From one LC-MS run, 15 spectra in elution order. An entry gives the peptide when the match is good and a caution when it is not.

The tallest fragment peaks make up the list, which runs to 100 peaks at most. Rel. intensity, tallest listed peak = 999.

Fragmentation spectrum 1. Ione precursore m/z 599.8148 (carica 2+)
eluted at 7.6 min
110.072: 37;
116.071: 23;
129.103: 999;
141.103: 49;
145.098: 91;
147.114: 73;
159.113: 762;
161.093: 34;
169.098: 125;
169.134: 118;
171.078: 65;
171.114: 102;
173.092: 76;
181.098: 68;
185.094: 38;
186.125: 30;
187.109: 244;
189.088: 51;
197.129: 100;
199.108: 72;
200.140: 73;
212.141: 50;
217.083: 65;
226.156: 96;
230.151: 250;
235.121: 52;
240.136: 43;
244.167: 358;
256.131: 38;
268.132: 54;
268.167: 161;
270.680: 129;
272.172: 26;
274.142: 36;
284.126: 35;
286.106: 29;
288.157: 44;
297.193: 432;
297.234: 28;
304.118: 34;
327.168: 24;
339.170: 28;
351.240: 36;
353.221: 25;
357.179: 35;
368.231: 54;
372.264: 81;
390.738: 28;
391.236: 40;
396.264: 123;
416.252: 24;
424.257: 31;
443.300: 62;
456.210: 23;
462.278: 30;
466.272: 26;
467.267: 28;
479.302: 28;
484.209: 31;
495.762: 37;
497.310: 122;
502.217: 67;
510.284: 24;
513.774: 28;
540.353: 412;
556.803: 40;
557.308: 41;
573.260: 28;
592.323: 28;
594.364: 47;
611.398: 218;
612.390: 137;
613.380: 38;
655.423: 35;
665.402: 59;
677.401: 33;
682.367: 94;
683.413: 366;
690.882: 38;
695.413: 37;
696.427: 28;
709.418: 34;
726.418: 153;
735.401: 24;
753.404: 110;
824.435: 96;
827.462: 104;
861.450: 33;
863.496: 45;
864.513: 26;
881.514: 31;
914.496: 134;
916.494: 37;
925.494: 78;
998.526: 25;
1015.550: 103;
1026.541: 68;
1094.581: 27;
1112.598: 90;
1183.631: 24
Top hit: TATTAAATHTPR - 80%
Annotation:
y2 +PR: 272.172
y4 +HT: 510.284
y6 +AT: 682.367
y7 +A: 753.404
y8 +A: 824.435
y9 +T: 925.494
y10 +T: 1026.541
y10^2+: 513.774
b2 +TA: 173.092
b3 +T: 274.142
y7-18: 735.401
b3-18: 256.131
b4-18: 357.179
a2: 145.098
Imm-H: 110.072

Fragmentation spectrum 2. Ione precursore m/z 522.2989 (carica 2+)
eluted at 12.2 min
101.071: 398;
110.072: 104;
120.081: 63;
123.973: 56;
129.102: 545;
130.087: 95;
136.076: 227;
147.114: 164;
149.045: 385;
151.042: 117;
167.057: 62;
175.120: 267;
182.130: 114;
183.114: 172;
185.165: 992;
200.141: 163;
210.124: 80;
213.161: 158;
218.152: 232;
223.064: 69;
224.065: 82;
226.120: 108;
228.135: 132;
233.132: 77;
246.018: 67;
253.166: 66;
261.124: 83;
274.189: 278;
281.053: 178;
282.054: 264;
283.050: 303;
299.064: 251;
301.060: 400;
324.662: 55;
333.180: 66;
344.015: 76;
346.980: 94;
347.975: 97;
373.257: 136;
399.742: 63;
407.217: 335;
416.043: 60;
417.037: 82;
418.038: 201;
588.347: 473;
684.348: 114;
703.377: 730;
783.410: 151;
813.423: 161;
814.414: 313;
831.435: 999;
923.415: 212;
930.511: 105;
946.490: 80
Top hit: LVQN(+0.98)SQVVR - 99%
Annotation:
y1 +R: 175.120
y2 +V: 274.189
y3 +V: 373.257
y5 +SQ: 588.347
y6 +N(+0.98): 703.377
y7 +Q: 831.435
y8 +V: 930.511
b2 +LV: 213.161
y7-18: 813.423
y7-17: 814.414
y7-18^2+: 407.217
a2: 185.165
internal-VQ-28: 200.141
internal-VQ: 228.135
Imm-Q: 101.071

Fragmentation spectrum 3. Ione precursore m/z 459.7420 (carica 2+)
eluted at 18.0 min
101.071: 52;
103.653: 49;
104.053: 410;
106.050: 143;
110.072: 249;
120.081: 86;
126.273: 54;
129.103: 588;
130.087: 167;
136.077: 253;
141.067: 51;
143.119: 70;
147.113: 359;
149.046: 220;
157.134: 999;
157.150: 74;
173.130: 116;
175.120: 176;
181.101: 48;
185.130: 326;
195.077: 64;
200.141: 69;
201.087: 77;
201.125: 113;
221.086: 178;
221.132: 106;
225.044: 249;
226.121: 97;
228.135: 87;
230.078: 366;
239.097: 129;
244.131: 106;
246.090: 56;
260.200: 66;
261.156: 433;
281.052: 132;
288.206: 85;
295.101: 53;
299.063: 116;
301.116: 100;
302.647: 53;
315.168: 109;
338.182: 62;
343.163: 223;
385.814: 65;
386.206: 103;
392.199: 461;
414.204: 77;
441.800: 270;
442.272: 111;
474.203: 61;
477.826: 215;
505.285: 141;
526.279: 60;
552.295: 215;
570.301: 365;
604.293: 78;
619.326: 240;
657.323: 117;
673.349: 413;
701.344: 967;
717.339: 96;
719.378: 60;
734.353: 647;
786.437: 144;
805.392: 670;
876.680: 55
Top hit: LAN(+0.98)NIMNK - 95%
Annotation:
y1 +K: 147.113
y2 +N: 261.156
y3 +M: 392.199
y4 +I: 505.285
y5 +N: 619.326
y6 +N(+0.98): 734.353
y7 +A: 805.392
b2 +LA: 185.130
b4 +N(+0.98)N: 414.204
y1-18: 129.103
y1-17: 130.087
y2-17: 244.131
a2: 157.134
a4: 386.206
internal-AN(+0.98)N: 301.116
internal-N(+0.98)NI: 343.163
internal-N(+0.98)NIM: 474.203
Imm-M: 104.053

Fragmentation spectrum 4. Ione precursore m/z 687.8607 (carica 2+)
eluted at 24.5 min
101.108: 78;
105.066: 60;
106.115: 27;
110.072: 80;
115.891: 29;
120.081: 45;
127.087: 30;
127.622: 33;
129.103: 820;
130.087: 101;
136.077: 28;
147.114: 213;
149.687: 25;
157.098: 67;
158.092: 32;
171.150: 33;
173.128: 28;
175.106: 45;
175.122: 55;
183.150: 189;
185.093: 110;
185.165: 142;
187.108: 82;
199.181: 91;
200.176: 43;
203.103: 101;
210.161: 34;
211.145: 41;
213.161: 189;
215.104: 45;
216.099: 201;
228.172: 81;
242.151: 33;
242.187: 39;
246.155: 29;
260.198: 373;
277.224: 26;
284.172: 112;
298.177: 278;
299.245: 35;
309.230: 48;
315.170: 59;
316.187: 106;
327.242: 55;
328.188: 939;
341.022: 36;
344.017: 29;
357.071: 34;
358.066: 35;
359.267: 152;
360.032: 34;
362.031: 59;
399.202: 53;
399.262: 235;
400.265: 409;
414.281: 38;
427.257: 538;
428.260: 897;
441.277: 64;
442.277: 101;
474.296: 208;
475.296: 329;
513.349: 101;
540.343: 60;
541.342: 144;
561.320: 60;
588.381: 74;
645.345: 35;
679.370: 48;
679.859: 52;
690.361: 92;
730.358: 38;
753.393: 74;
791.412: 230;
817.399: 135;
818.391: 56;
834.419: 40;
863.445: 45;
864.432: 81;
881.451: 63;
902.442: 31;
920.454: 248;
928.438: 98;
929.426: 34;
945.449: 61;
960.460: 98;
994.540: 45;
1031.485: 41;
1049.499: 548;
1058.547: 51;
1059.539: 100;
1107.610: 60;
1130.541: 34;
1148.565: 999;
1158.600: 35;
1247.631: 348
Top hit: TTLIQSAM(+15.99)IDHK via the M+1 peak - 85%
Annotation:
y1 +K: 147.114
y2 +H: 284.172
y3 +D: 399.202
y6 +AM(+15.99)I: 730.358
y7 +S: 817.399
y8 +Q: 945.449
y9 +I: 1058.547
b2 +TT: 203.103
b3 +L: 316.187
y1-18: 129.103
y1-17: 130.087
y7-64: 753.393
y8-64: 881.451
y9-64: 994.540
b2-18: 185.093
b3-18: 298.177
a2: 175.106
Imm-K: 101.108
Imm-H: 110.072

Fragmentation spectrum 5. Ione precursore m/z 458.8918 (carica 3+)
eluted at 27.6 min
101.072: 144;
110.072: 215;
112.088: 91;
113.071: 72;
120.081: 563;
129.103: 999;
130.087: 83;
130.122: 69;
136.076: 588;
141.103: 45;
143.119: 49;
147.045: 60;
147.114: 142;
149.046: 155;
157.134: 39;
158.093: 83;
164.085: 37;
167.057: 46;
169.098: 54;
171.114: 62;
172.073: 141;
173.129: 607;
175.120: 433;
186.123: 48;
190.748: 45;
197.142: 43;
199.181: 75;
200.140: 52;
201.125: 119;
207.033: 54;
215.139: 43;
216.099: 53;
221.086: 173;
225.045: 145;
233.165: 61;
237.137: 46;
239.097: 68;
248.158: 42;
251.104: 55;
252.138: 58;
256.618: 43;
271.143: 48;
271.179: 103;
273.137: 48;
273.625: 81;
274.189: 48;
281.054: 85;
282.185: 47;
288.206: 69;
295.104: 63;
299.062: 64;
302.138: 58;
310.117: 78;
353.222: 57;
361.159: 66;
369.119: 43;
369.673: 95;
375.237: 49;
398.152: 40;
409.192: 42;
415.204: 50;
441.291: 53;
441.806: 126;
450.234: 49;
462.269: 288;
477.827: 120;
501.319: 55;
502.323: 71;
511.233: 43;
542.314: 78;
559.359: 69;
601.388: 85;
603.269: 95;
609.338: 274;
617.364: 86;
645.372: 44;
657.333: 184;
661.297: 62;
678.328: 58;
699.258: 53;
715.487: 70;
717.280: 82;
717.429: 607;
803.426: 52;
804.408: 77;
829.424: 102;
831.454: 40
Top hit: N(+0.98)GHVHGYFSSLR - 90%
Annotation:
y1 +R: 175.120
y2 +L: 288.206
y3 +S: 375.237
y4 +S: 462.269
y5 +F: 609.338
y7 +GY: 829.424
b3 +N(+0.98)GH: 310.117
b4 +V: 409.192
b5^2+ +H: 273.625
b6 +G: 603.269
b6^2+: 302.138
y1-17: 158.093
y2-17: 271.179
b3-17^2+: 147.045
Imm-H: 110.072
Imm-R-17: 112.088
Imm-F: 120.081
Imm-Y: 136.076

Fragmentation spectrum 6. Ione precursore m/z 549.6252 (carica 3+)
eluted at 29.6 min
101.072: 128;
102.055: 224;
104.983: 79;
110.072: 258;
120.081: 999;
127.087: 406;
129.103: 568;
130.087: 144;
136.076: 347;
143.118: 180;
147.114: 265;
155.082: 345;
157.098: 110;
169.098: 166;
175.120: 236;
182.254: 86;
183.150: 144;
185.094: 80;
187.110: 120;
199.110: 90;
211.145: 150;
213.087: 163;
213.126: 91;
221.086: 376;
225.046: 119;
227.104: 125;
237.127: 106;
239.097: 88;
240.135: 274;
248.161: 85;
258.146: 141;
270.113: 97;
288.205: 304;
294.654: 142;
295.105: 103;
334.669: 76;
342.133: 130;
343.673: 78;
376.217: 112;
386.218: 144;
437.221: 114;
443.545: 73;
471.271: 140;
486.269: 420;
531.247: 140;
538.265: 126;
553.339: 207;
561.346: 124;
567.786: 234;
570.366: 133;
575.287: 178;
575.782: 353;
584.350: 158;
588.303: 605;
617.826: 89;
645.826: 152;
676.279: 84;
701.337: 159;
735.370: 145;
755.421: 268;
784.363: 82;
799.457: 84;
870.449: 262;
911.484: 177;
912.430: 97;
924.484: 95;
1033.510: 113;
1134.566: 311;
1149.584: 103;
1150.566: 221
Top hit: KLITNPDEFPDGATK via the M+1 peak - 90%
Annotation:
y1 +K: 147.114
y2 +T: 248.161
y4 +GA: 376.217
y6 +PD: 588.303
y6^2+: 294.654
y7 +F: 735.370
b5: 570.366
b8 +PDE: 911.484
y1-18: 129.103
y1-17: 130.087
b5-17: 553.339
internal-PDE: 342.133
Imm-E: 102.055
Imm-F: 120.081

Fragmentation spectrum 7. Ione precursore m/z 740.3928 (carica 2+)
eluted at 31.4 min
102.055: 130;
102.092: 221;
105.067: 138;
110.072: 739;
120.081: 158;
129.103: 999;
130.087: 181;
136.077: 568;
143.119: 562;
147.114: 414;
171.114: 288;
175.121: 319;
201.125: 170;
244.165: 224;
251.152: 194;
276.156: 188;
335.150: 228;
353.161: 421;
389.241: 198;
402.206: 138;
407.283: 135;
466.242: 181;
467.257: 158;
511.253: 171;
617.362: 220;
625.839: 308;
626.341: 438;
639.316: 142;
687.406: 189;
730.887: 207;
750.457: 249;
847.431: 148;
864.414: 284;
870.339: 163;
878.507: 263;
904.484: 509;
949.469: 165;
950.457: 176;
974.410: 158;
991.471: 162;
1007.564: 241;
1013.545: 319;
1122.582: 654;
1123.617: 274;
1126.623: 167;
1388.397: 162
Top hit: SQHLYYAQVIEK via the M+1 peak - 99%
Annotation:
y1 +K: 147.114
y2 +E: 276.156
y3 +I: 389.241
y6 +AQV: 687.406
y8 +YY: 1013.545
y9 +L: 1126.623
b3 +SQH: 353.161
b4 +L: 466.242
b8: 991.471
y1-18: 129.103
y1-17: 130.087
b3-18: 335.150
p-18^2+: 730.887
Imm-E: 102.055
Imm-H: 110.072
Imm-Y: 136.077

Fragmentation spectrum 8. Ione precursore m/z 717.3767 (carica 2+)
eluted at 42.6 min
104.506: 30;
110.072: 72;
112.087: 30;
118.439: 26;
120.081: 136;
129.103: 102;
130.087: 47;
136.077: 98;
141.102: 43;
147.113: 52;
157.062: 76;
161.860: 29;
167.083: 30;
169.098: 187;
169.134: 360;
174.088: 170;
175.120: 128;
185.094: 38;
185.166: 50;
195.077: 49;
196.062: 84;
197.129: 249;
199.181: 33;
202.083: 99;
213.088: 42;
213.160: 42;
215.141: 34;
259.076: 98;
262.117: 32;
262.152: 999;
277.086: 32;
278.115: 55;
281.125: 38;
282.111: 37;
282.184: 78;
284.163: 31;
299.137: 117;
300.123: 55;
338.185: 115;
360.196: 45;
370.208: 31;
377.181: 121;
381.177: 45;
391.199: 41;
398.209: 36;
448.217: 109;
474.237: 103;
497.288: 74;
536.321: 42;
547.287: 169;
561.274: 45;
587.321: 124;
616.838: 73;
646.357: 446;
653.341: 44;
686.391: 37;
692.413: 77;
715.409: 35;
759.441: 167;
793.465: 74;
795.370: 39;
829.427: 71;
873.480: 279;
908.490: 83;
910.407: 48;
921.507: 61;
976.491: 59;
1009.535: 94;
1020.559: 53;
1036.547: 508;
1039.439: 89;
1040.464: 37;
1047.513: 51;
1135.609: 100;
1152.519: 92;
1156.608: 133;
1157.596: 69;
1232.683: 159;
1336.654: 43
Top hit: NSPVYNIVVAN(+0.98)SR - 99%
Annotation:
y1 +R: 175.120
y2 +S: 262.152
y3 +N(+0.98): 377.181
y4 +A: 448.217
y5 +V: 547.287
y6 +V: 646.357
y7 +I: 759.441
y8 +N: 873.480
y9 +Y: 1036.547
y10 +V: 1135.609
y11^2+ +P: 616.838
b2 +NS: 202.083
b3 +P: 299.137
b4 +V: 398.209
b5 +Y: 561.274
b3-18: 281.125
b3-17: 282.111
b4-17: 381.177
a2: 174.088
a4: 370.208
internal-SP-18: 167.083
internal-PV-28: 169.134
internal-SP: 185.094
internal-IV-28: 185.166
internal-PV: 197.129
internal-IV: 213.160
internal-YN: 278.115
internal-SPV: 284.163
internal-PVY: 360.196
internal-YNI: 391.199
internal-PVYN: 474.237
internal-PVYNI: 587.321
internal-PVYNIV: 686.391
Imm-R-17: 112.087
Imm-Y: 136.077

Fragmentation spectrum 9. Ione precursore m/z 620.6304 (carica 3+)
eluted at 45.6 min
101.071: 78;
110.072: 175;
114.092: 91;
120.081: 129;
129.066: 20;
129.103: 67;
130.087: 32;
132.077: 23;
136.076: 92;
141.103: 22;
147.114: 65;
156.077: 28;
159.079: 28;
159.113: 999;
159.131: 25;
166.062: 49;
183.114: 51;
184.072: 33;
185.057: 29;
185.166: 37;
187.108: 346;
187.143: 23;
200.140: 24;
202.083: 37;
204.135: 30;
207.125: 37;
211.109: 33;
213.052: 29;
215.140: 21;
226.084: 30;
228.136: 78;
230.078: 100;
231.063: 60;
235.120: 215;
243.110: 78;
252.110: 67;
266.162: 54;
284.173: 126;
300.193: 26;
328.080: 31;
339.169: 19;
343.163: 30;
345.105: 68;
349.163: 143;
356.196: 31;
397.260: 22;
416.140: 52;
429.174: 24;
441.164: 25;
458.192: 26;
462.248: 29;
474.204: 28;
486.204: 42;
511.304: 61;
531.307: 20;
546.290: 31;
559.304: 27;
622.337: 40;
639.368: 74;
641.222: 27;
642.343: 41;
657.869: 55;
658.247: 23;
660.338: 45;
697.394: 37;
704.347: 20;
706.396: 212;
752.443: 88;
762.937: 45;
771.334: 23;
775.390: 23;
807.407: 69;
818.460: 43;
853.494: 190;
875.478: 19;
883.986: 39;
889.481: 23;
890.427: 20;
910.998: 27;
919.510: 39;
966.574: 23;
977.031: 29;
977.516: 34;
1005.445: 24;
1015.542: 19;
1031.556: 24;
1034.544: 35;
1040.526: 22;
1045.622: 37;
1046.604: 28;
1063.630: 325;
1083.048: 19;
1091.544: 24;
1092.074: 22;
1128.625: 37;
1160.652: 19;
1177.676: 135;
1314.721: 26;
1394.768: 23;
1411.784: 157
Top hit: ENLM(+15.99)YQASVFNQDVGK via the M+1 peak - 90%
Annotation:
y1 +K: 147.114
y2 +G: 204.135
y5 +QDV: 546.290
y6 +N: 660.338
y7 +F: 807.407
y1-18: 129.103
y1-17: 130.087
y2-17: 187.108
b2-18: 226.084
b3-18: 339.169
b4-18: 486.204
Imm-Q: 101.071
Imm-F: 120.081
Imm-Y: 136.076

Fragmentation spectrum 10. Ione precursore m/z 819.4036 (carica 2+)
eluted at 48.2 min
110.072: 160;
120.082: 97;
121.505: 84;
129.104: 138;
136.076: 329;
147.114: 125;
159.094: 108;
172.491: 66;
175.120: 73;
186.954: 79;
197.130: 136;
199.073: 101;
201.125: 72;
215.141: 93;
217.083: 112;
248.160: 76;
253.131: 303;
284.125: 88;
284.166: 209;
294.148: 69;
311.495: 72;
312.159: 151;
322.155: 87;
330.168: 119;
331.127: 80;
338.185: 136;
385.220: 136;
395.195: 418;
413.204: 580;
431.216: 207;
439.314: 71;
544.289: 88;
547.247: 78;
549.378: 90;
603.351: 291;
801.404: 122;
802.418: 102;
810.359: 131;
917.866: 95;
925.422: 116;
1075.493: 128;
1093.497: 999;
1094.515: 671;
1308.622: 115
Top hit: ESITIPADFDYTHK via the M+1 peak - 98%
Annotation:
y1 +K: 147.114
y3 +TH: 385.220
y7: 925.422
y9 +PA: 1093.497
y9^2+: 547.247
b2 +ES: 217.083
b3 +I: 330.168
b4 +T: 431.216
y1-18: 129.104
y9-18: 1075.493
b2-18: 199.073
b3-18: 312.159
b4-18: 413.204
internal-IT-18: 197.130
internal-SI: 201.125
internal-IT: 215.141
internal-PAD: 284.125
Imm-H: 110.072
Imm-F: 120.082
Imm-Y: 136.076

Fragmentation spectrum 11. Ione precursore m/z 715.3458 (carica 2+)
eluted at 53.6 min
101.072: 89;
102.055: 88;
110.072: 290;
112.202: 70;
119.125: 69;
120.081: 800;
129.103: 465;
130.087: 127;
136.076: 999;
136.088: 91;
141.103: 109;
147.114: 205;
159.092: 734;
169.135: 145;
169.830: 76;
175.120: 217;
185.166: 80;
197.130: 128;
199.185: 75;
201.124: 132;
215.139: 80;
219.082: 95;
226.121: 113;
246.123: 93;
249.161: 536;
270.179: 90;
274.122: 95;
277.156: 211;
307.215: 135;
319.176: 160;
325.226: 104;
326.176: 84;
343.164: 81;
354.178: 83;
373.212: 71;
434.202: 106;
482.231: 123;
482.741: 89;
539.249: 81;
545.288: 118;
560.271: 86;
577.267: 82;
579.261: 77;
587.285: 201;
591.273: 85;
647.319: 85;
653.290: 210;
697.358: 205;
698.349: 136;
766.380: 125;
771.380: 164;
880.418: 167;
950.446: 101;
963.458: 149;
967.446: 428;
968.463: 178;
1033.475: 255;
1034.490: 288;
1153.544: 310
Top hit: YLWSNINN(+0.98)NYK - 60%; or YLWSNINNN(+0.98)YK - 35%
These differ only in where the modification sits.
Annotation (first sequence):
y1 +K: 147.114
y4 +N(+0.98)NY: 539.249
y5 +N: 653.290
y6 +I: 766.380
y7 +N: 880.418
y8 +S: 967.446
y9 +W: 1153.544
y9^2+: 577.267
b2 +YL: 277.156
y1-18: 129.103
y1-17: 130.087
a2: 249.161
internal-INN(+0.98): 343.164
Imm-Y: 136.076
Imm-W: 159.092

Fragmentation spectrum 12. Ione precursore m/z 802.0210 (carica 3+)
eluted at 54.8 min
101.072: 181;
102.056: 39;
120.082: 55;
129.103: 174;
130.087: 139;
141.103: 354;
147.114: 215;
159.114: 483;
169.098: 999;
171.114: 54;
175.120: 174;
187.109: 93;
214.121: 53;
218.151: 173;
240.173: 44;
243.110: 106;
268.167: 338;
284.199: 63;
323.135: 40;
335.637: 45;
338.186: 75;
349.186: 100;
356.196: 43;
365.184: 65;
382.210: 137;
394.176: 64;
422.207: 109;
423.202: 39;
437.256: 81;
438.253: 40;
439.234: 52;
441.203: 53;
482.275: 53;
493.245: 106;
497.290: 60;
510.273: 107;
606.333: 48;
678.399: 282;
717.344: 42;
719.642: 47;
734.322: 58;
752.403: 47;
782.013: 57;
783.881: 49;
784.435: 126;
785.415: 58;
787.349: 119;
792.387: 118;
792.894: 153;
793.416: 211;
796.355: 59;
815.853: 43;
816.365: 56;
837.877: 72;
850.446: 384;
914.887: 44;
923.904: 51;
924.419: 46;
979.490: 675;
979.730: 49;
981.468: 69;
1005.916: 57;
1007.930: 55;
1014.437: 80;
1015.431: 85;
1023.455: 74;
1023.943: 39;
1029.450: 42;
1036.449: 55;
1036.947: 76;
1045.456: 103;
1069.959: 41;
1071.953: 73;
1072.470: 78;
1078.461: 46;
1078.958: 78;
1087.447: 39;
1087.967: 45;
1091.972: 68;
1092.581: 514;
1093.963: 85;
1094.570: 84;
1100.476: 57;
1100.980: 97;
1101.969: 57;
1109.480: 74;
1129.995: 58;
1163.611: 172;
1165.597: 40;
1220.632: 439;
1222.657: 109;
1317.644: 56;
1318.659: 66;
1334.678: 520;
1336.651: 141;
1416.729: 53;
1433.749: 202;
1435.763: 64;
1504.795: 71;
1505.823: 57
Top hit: SVQGWGDTAQEFGREELEEAK plus a calcium ion in place of two protons (+37.947 Da), site not determined - 40%
Annotation:
y1 +K: 147.114
y2 +A: 218.151
y13^2+: 787.349
y14^2+ +T: 837.877
y16^2+ +GD: 923.904
y18^2+ +GW: 1045.456
y19^2+ +Q: 1109.480
b2 +SV: 187.109
b18^2+: 1029.450
b19^2+ +E: 1093.963
y1-18: 129.103
y1-17: 130.087
y16-18^2+: 914.887
y17-18^2+: 1007.930
y18-18^2+: 1036.449
y18-17^2+: 1036.947
y19-18^2+: 1100.476
y19-17^2+: 1100.980
b2-18: 169.098
a2: 159.114
p-17^3+: 796.355
Imm-Q: 101.072
Imm-E: 102.056
Imm-F: 120.082

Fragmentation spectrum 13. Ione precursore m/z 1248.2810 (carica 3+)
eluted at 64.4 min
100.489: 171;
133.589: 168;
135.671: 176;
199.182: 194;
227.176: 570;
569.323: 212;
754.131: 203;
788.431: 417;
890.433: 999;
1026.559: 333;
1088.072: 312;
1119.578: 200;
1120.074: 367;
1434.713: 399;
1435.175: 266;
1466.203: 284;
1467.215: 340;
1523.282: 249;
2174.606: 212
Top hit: ILVENEIGDENYDWSHM(+15.99)LQIGRPLDGESVIQR via the M+1 peak - 40%; or ILVEN(+0.98)EIGDENYDWSHM(+15.99)LQIGRPLDGESVIQR - 15%
The 1 Da shift has two readings: isotope or deamidation.
Annotation (first sequence):
y7: 788.431
y19^2+: 1119.578
y25^2+: 1466.203
b2 +IL: 227.176
b5 +VEN: 569.323
a2: 199.182
y19^2+ 13C: 1120.074

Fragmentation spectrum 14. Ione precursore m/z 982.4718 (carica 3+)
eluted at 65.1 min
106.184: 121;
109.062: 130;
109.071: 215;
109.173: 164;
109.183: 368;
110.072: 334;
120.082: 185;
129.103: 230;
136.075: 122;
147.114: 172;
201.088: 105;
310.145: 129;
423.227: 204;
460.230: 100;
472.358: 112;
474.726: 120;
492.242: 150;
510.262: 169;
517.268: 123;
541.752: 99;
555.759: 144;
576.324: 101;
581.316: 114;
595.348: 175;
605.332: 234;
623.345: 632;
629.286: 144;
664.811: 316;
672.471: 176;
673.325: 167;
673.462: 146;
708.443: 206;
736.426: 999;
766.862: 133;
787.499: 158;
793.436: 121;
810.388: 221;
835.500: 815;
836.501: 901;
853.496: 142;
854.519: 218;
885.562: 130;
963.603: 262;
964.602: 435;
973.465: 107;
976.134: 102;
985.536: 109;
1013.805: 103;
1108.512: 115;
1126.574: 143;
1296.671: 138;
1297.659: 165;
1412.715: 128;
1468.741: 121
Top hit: KPGSTSDHHYFAFGN(+0.98)GLFGELGNNTFK via the M+2 peak - 75%; or KPGSTSDHHYFAFGNGLFGELGNNTFK via the M+3 peak - 10%
The 1 Da shift has two readings: isotope or deamidation.
Annotation (first sequence):
y1 +K: 147.114
y7: 793.436
y10 +FGE: 1126.574
y12 +GL: 1296.671
y14 +GN(+0.98): 1468.741
b7: 673.325
b8 +H: 810.388
b10^2+ +HY: 555.759
b11^2+ +F: 629.286
b12^2+ +A: 664.811
b14^2+ +FG: 766.862
y1-18: 129.103
y4-17: 492.242
p-17^3+: 976.134
Imm-H: 110.072
Imm-F: 120.082
Imm-Y: 136.075

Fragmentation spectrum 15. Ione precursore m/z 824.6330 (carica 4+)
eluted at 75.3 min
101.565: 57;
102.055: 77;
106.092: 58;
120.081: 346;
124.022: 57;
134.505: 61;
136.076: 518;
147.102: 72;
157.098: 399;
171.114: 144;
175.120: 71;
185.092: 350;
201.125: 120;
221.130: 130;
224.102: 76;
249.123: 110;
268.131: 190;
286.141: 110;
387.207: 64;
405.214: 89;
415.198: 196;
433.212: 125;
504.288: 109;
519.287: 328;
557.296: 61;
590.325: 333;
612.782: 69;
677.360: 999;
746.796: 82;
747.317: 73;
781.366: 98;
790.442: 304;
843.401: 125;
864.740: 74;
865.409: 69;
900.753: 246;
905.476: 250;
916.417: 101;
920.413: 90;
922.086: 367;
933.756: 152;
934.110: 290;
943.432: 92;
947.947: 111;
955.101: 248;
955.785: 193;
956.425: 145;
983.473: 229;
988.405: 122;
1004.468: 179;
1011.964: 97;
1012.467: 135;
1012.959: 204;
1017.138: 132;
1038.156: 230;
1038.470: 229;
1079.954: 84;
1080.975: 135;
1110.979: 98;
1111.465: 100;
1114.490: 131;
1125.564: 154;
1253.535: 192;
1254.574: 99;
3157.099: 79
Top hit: SPTFVGDLTM(+15.99)AHEGIVGGAEFGYDISAGSISR with a calcium ion in place of two protons (+37.947 Da); the site is not settled - 40%
Annotation:
y1 +R: 175.120
y5: 519.287
y6 +A: 590.325
y7 +S: 677.360
y8 +I: 790.442
y9 +D: 905.476
y11 +GY: 1125.564
y17^2+: 843.401
y20^2+ +E(+37.95)GI: 1011.964
y25^3+: 864.740
y27^3+ +GD: 922.086
y28^3+ +V: 955.101
b2 +SP: 185.092
b3 +T: 286.141
b4 +F: 433.212
b22^2+: 1114.490
b24^2+ +YD: 1253.535
y8-17^2+: 387.207
b3-18: 268.131
b4-18: 415.198
a2: 157.098
a4: 405.214
internal-GI: 171.114
internal-IS: 201.125
internal-TF-28: 221.130
internal-TF: 249.123
Imm-E: 102.055
Imm-F: 120.081
Imm-Y: 136.076
y20^2+ 13C: 1012.467
y20^2+ 13C2: 1012.959

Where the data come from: The sample material stems from Saccharomyces cerevisiae. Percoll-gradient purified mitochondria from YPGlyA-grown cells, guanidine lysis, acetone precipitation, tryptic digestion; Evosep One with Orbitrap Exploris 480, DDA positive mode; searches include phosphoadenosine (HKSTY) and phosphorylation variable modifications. Experimental condition: material: mitochondria; genotype: fmp40 deletion; method: Orbitrap Exploris 480, DDA positive mode. Enzyme used for proteolysis: trypsin. Fragmented using HCD.